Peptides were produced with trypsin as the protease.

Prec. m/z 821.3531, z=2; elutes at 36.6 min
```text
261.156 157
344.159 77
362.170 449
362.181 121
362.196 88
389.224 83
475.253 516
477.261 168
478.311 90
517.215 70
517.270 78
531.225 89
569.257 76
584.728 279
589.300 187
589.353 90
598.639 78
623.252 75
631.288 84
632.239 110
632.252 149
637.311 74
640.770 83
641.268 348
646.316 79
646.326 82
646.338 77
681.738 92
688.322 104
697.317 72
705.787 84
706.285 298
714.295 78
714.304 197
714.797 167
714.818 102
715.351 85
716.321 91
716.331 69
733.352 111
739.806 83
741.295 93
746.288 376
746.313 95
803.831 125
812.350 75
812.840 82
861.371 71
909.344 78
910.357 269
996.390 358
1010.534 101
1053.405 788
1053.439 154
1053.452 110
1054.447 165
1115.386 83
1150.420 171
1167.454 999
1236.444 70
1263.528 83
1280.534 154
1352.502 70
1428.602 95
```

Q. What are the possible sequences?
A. DVFLNGSYNDY[Phospho]VR (0.99)

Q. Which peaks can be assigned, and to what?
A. b3-H2O = 344.159, b3 = 362.170, b4 = 475.253, y3 = 517.215, b5 = 589.300, y4 = 632.239, y10-NH3++ = 632.252, y10++ = 640.770, b6 = 646.316, y11-NH3++ = 705.787, y11++ = 714.304, b7-H2O = 715.351, b7-NH3 = 716.321, b7 = 733.352, y5 = 746.288, prec-H2O++ = 812.350, prec-NH3++ = 812.840, y6 = 909.344, y7 = 996.390, y8 = 1053.405, y9-NH3 = 1150.420, y9 = 1167.454, y10-NH3 = 1263.528, y10 = 1280.534